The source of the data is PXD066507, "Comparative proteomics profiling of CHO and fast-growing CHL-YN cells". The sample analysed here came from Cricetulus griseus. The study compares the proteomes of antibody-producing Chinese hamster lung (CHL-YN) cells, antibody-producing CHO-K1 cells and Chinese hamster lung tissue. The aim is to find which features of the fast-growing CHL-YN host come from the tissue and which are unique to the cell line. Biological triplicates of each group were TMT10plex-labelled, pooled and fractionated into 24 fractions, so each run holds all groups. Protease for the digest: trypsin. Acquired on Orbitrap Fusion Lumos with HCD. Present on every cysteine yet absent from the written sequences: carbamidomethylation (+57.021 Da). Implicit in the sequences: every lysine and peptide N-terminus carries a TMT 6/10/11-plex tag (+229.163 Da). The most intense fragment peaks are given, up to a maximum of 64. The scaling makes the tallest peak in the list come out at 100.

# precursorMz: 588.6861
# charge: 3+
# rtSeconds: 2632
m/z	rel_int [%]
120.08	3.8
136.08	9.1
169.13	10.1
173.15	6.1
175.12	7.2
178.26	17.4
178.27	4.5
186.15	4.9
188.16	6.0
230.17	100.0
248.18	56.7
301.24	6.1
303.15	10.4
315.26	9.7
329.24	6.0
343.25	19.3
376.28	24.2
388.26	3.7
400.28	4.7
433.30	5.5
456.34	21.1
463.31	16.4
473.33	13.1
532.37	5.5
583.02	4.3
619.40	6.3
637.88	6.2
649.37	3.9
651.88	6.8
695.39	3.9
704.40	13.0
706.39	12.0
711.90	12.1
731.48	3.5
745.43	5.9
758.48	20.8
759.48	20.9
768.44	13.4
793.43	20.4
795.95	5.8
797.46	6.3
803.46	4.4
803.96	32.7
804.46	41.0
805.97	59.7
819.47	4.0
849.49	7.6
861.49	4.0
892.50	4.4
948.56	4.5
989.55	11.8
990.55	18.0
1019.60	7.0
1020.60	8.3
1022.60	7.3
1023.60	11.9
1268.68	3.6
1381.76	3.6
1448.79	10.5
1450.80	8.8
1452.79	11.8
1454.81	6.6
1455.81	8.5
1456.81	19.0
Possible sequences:
1. IIYRPVSGGESK	0.99
Modified residues: only the fixed ones
Molecular formula: C74[13C]8H136N18[15N]2O22
Monoisotopic mass: 1763.0347 Da
Precursor mass error: +1.0 ppm
Intensity explained: 34%
Measured neutral mass: 1763.036 Da
Explained peaks:
| m/z | ion |
|---|---|
| 136.08 | imm. Y |
| 230.17 | intact tag |
| 315.26 | a1 |
| 343.25 | b1 |
| 376.28 | y1 |
| 388.26 | b4^2 |
| 456.34 | b2 |
| 463.31 | y2 |
| 583.02 | p-NH3^3 |
| 619.40 | b3 |
| 649.37 | y4 |
| 706.39 | y5 |
| 758.48 | b4-NH3 |
| 793.43 | y6 |
| 892.50 | y7 |
| 989.55 | y8 |